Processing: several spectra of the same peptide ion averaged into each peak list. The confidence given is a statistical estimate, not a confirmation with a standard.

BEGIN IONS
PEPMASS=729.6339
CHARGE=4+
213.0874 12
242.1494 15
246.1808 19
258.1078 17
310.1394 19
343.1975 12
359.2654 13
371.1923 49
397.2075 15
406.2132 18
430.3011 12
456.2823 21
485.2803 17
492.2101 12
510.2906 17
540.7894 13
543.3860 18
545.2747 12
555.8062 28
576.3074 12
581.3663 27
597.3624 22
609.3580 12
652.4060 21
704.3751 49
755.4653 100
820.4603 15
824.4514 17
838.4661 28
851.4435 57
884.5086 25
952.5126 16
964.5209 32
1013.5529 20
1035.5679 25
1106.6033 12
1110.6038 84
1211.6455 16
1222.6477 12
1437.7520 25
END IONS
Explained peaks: y2 +VK (246.1808); y3 +L (359.2654); y4 +A (430.3011); y5 +L (543.3860); y7 +PD (755.4653); y8 +E (884.5086); y9 +E (1013.5529); y10 +P (1110.6038); y10++ (555.8062); y11 +T (1211.6455); y13 +PE (1437.7520); b3 +LGA (242.1494); b4 +E (371.1923); b6 +II (597.3624); b9-H2O (838.4661); a4 (343.1975); internal PD (213.0874); internal GAE (258.1078); internal PDLA (397.2075); internal PDLAL (510.2906); internal PDLALV (609.3580)
ID: LGAEIIGTTLSGYTTPETPEEPDLALVK (strong)
PTMs: none
Chemical formula: C130H211N29O46
Monoisotopic mass: 2914.5063 Da
Matched intensity: 58%
Bond coverage: 13 of 27
Protein: Putative N-acetylmannosamine-6-phosphate 2-epimerase (nanE, P0A761)
Organism: Escherichia coli

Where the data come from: Sample origin: Escherichia coli. Precursor fragmentation: HCD.